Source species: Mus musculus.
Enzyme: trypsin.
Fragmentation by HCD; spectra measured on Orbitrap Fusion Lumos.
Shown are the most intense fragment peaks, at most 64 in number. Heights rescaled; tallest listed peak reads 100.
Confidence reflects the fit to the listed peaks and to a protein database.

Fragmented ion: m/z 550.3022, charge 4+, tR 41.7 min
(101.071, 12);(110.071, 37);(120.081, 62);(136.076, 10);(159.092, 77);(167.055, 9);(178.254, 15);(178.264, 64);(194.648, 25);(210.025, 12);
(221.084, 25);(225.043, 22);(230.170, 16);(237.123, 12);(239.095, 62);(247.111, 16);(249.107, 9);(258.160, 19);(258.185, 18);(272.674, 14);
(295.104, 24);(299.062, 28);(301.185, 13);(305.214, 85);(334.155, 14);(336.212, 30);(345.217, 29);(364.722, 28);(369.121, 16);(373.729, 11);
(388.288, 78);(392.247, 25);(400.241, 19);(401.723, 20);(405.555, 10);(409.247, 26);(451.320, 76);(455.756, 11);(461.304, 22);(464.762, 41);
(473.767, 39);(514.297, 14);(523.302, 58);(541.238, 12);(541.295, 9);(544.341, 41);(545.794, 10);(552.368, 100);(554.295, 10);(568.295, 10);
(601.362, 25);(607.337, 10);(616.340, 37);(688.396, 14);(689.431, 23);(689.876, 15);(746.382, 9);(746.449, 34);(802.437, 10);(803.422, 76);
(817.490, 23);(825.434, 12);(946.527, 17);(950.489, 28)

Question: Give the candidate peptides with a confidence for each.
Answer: QK[TMTpro]GSDFWVEAGHTK[TMTpro], 99%

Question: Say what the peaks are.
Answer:
a1	101.07
Imm-H	110.07
Imm-F	120.08
Imm-W	159.09
b2-NH3++	272.67
b3-NH3++	301.19
cleaved tag	305.21
internal-FW	334.16
y3-H2O++	336.21
y3++	345.22
y4-H2O++	364.72
y4++	373.73
y5-H2O++	400.24
b5-H2O++	401.72
y5++	409.25
y1	451.32
y6-H2O++	464.76
y6++	473.77
y7-H2O++	514.30
y7++	523.30
b2-NH3	544.34
precursor-H2O++++	545.79
y2	552.37
b7-H2O++	568.30
b3-NH3	601.36
y8-H2O++	607.34
y8++	616.34
b4-NH3	688.40
y3	689.43
y9++	689.88
b11-H2O++	746.38
y4	746.45
b5-H2O	802.44
b5-NH3	803.42
y5	817.49
y6	946.53
b6-NH3	950.49

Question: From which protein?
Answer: Titin (Ttn, A2ASS6), residues 30375 to 30388.

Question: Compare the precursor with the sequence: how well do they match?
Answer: Expected m/z 550.3017; deviation +0.9 ppm.

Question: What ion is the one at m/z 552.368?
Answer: m/z 552.368: y2, the last 2 residues (TK), charge 1+.